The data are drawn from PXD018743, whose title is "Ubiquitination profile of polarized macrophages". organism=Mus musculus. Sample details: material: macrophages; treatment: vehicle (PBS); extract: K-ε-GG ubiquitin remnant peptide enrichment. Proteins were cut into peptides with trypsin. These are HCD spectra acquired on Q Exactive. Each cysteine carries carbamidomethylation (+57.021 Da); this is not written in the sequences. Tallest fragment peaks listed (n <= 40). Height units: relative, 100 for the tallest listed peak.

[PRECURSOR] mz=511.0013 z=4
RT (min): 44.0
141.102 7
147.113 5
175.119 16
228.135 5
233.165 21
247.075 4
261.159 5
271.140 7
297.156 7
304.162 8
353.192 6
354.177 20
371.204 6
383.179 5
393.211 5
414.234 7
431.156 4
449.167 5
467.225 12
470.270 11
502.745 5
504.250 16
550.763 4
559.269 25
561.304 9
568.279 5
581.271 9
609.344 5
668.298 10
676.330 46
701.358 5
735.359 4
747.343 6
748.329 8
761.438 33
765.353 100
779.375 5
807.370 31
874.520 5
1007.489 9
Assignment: KVEGFDMVQK(gg)PSNYER
Conf.: 99%
Monoisotopic mass: 2039.9735 Da
Error: +1.3 ppm
Matched intensity: 71%
From protein: Perilipin-2 (Plin2, P43883)
Position in protein: 202-217
Taxon: Mus musculus
Observed mass: 2039.976 Da
Residues the ladder does not order: K1-G4
Identified fragments:
  175.119 y1
  228.135 int. VQ
  247.075 int. DM
  304.162 y2
  371.204 int. QK(gg)
  383.179 y6++
  414.234 b4
  449.167 int. EGFD
  467.225 y3
  470.270 int. VQK(gg)
  504.250 y7++
  559.269 y8-H2O++
  561.304 b5
  568.279 y8++
  581.271 y4
  668.298 y5
  676.330 b6
  747.343 y6-H2O
  748.329 y6-NH3
  765.353 y6
  779.375 b13-NH3++
  807.370 b7
  1007.489 y7